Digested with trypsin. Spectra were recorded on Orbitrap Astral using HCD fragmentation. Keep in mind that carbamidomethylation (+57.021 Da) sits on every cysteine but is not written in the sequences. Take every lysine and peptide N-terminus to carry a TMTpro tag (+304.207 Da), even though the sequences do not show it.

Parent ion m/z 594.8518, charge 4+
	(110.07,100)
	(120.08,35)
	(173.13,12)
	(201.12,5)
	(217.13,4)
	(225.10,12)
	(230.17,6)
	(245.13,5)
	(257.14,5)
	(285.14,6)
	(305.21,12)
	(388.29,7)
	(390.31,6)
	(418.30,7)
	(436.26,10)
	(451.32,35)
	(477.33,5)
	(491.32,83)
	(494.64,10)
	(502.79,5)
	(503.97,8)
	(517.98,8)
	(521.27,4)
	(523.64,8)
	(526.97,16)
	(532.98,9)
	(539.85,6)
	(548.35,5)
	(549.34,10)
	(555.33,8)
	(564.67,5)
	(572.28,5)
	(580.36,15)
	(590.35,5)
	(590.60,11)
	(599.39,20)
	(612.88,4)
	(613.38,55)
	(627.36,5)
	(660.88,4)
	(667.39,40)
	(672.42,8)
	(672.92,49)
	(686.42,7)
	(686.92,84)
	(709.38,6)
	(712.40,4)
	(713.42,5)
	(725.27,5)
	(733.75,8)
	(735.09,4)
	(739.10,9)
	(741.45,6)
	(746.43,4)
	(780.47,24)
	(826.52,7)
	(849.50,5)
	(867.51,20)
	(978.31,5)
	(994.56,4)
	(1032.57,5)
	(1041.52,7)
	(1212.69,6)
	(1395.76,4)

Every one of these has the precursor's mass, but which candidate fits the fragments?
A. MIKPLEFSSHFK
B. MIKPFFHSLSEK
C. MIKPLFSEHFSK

Chosen: B (MIKPFFHSLSEK).

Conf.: 99%
Peak labels:
imm(H)	110.07
imm(F)	120.08
internal SL-CO	173.13
internal SL	201.12
internal PF-CO	217.13
internal HS	225.10
internal PF	245.13
internal FH-CO	257.14
internal FH	285.14
cleaved tag	305.21
b(1)	436.26
y(1)	451.32
b(3)²⁺	491.32
y(6)²⁺	502.79
b(7)³⁺	503.97
b(8)³⁺	532.98
b(4)²⁺	539.85
b(2)	549.34
y(2)	580.36
precursor-H2O⁴⁺	590.35
precursor-NH3⁴⁺	590.60
b(5)²⁺	613.38
y(3)	667.39
b(6)²⁺	686.92
y(4)	780.47
y(5)-H2O	849.50
y(5)	867.51
y(9)	1395.76